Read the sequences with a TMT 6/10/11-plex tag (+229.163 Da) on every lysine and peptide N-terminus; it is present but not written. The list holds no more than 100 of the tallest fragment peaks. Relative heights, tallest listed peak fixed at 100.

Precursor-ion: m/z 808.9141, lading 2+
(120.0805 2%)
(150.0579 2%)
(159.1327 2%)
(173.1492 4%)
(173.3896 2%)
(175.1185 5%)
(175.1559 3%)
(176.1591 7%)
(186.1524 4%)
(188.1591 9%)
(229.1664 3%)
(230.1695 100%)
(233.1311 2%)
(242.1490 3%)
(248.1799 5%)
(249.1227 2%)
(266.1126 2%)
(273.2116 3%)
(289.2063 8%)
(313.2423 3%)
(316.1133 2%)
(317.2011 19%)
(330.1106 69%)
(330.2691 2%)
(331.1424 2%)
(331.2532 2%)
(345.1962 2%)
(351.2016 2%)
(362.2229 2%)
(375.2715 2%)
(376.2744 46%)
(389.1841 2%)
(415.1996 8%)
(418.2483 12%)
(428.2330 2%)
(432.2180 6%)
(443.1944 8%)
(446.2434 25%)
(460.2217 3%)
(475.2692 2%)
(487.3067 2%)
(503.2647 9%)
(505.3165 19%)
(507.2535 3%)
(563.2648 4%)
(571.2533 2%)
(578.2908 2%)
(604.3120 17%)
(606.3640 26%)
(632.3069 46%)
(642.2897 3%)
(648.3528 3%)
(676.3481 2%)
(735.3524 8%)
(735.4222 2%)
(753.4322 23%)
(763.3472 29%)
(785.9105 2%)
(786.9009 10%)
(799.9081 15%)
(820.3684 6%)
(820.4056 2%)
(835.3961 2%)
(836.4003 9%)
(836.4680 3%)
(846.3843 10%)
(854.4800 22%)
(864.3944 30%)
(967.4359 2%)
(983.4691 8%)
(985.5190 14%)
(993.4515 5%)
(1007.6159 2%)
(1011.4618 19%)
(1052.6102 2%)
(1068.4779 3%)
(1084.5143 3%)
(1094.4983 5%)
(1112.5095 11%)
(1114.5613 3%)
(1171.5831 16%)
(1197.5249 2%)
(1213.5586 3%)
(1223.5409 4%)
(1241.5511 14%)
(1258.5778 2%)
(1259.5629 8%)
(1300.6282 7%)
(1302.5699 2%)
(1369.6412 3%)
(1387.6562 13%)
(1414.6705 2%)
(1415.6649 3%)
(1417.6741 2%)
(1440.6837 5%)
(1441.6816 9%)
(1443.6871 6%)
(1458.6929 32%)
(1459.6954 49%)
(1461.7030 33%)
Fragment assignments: y1 (376.2744) | y2 (505.3165) | y3 (606.3640) | y4 (753.4322) | y5 (854.4800) | y6 (985.5190) | y7 (1114.5613) | y8 (1171.5831) | y9 (1300.6282) | b1 (317.2011) | b2 (446.2434) | b3 (503.2647) | b4 (632.3069) | b5 (763.3472) | b6 (864.3944) | b7 (1011.4618) | b8 (1112.5095) | b9 (1241.5511) | y2-18 (487.3067) | y4-18 (735.4222) | y5-18 (836.4680) | b2-18 (428.2330) | b6-18 (846.3843) | b7-18 (993.4515) | b8-18 (1094.4983) | b9-18 (1223.5409) | a1 (289.2063) | a2 (418.2483) | a3 (475.2692) | a4 (604.3120) | a5 (735.3524) | a6 (836.4003) | a7 (983.4691) | a8 (1084.5143) | a9 (1213.5586) | precursor-18^2+ (799.9081) | TF internal (249.1227) | EGE internal (316.1133) | F immonium (120.0805) | whole tag (230.1695)
Putative peptide: SEGEMTFTEK (firm)
Mods: only the fixed ones
Calculated mass: 1615.8169 Da
Explained intensity: 61%
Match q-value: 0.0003
Taxon: Drosophila melanogaster
Neutral mass: 1615.814 Da
Order not fixed by the main ion series: none

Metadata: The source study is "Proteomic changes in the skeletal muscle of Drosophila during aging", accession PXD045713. The specimen is from Drosophila melanogaster. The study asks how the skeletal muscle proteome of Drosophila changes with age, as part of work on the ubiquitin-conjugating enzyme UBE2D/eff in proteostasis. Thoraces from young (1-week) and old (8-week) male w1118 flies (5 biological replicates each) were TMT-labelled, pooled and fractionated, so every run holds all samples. Conditions of this sample: run type: fraction series; strain: w1118; material: thorax (skeletal muscle), male; mixed conditions: age 1 week and 8 weeks; fraction: 3. Proteins were proteolysed with trypsin. Mass spectrometer: Orbitrap Fusion. Fragmentation method: HCD.